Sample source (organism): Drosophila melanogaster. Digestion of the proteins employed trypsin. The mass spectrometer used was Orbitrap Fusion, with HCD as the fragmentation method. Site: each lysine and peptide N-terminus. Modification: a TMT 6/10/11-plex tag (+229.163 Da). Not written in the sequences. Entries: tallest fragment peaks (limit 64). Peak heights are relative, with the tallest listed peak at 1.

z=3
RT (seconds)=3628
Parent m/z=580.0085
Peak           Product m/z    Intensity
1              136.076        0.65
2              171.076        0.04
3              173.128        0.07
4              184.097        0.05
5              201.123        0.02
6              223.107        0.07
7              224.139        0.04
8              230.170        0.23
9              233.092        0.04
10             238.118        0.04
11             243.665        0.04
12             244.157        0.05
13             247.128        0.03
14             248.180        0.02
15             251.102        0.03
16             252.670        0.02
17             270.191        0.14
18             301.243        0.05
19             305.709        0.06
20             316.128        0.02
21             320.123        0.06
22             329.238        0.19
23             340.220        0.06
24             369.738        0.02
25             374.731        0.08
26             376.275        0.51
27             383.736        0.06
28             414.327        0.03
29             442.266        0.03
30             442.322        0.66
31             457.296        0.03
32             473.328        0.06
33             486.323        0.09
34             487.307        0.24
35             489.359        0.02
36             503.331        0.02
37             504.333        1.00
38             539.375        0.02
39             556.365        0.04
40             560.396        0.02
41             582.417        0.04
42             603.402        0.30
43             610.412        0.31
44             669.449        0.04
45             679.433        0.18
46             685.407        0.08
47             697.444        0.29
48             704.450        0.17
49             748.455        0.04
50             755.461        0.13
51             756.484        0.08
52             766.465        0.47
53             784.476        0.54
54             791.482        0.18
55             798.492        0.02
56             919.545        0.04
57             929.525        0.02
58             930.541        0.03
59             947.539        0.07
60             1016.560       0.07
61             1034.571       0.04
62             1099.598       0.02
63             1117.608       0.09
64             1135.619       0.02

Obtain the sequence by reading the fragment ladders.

Precursor m/z 580.0085, charge 3+, neutral mass 1737.004 Da.

y fragments, read from the C-terminus, starting with one water and one proton (19.018):
y1 376.275: +357.257 = K(+229.16)
y2 504.333: +128.058 = Q
y3 603.402: +99.069 = V
y4 704.450: +101.048 = T
y5 791.482: +87.032 = S
Step from the last y ion to MH+: 946.53 = a gap that this step does not resolve

b series from the N-terminal end, starting value H+ (1.007):
b1 329.238: +328.231 = V with the terminal +229.16
b2 442.322: +113.084 = L/I
b3 539.375: +97.053 = P
b4 610.412: +71.037 = A
b5 697.444: +87.032 = S
b6 784.476: +87.032 = S
b7 947.539: +163.063 = Y
b8 1034.571: +87.032 = S
b9 1135.619: +101.048 = T
What remains between the final b ion and the whole peptide (MH+, less water)? 584.38 = a gap that this step does not resolve

Match: VLPASSYSTVQK, calculated mass 1737.008 Da. The steps do not tell L from I, so the letters chosen there are not shown by the ladders.

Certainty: 0.99
Explained peaks: 376.28 (y1+), 504.33 (y2+), 252.67 (y2++), 603.40 (y3+), 704.45 (y4+), 791.48 (y5+), 329.24 (b1+), 442.32 (b2+), 539.38 (b3+), 610.41 (b4+), 697.44 (b5+), 784.48 (b6+), 947.54 (b7+), 1034.57 (b8+), 1135.62 (b9+), 486.32 (y2-H2O+), 487.31 (y2-NH3+), 244.16 (y2-NH3++), 679.43 (b5-H2O+), 766.47 (b6-H2O+), 929.53 (b7-H2O+), 1016.56 (b8-H2O+), 1117.61 (b9-H2O+), 301.24 (a1+), 414.33 (a2+), 582.42 (a4+), 669.45 (a5+), 756.48 (a6+), 919.55 (a7+), 173.13 (internal TV-CO), 201.12 (internal TV), 223.11 (internal SY-CO), 233.09 (internal SY-H2O), 251.10 (internal SY), 136.08 (imm. Y), 230.17 (whole tag)